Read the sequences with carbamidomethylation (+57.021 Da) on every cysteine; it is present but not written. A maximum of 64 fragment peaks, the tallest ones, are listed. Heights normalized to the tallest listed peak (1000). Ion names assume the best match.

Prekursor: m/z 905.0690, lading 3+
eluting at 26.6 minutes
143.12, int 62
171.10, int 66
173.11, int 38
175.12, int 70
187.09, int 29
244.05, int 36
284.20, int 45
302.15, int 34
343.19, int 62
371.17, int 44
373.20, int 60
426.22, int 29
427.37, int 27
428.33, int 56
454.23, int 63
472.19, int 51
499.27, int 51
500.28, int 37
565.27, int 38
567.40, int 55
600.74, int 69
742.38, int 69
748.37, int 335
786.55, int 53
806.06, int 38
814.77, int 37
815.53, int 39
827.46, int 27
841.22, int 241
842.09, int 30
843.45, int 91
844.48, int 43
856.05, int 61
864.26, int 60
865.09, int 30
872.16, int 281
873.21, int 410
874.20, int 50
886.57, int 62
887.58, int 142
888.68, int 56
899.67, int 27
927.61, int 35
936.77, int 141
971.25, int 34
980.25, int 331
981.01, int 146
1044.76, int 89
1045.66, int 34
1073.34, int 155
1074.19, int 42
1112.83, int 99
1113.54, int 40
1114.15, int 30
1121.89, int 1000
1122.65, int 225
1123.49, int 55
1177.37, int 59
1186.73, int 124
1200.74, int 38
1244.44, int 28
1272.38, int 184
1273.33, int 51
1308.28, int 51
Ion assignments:
175.12  y1 +R
1200.74  y10
786.55  y14^2+
843.45  y16^2+ +GG
936.77  y18^2+ +EG
980.25  y19^2+ +S
1044.76  y20^2+ +E
1073.34  y21^2+ +G
1121.89  y22^2+ +P
1272.38  y25^2+ +GDE
171.10  b2 +VA
343.19  b4 +GD
472.19  b5 +E
886.57  b19^2+
1114.15  b23^2+
371.17  y3-NH3
567.40  y5-NH3
454.23  b5-H2O
143.12  a2
748.37  y22^3+ or b17-H2O^2+
872.16  y17^2+ or y26^3+
1112.83  y22-H2O^2+ or y22-NH3^2+
Sequence: VAGDEPGESEGGGAANDEEEQTPVGRR (0.99)
Modifications: none
Elemental formula: C107H169N35O48
Monoisotopic mass: 2712.1859 Da
Error: -0.3 ppm
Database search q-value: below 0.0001
Protein match: Helicase associated domain (Ha2) protein (TGME49_318440, A0A125YMN8)

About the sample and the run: This sample is of Toxoplasma gondii origin. Proteolytic enzyme: trypsin. Acquisition instrument: Orbitrap Eclipse. MS2 resolution: low (0.5 m/z tolerance).